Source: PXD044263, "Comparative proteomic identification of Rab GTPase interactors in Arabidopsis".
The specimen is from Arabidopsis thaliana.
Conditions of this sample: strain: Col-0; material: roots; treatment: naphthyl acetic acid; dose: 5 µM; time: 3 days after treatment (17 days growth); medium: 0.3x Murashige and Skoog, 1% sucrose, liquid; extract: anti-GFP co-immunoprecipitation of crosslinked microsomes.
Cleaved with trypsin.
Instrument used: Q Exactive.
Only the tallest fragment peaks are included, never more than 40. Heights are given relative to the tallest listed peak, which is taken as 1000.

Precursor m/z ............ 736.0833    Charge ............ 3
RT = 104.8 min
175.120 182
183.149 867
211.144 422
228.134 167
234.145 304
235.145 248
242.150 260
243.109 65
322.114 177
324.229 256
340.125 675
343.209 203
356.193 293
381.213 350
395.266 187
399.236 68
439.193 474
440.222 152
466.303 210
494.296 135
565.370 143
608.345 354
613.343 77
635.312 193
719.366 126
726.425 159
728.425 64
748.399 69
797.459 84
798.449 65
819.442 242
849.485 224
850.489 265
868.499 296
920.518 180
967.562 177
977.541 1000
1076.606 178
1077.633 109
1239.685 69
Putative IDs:
1. LGMTPLLAAVYVGALQNIFSK: 99%
Elemental formula: C103H168N24O27S
Calculated mass: 2205.2231 Da
Intensity explained: 70%
Cleavages seen: 13 of 20
Neutral mass: 2205.228 Da
Order taken from the database: L1-L6, L15-Q16, S20-K21
What each peak is: internal PL-CO (183.149); internal PL (211.144); internal NI (228.134); y2 (234.145); internal LQ (242.150); internal QN (243.109); internal PLL (324.229); internal LQN (356.193); y3 (381.213); internal PLLA (395.266); internal PLLAA (466.303); y4 (494.296); internal PLLAAV (565.370); y5 (608.345); b6 (613.343); y6-NH3 (719.366); b7 (726.425); b8 (797.459); y7 (849.485); b9-H2O (850.489); b9 (868.499); y8 (920.518); b10 (967.562); y9 (977.541); y10 (1076.606); y11 (1239.685)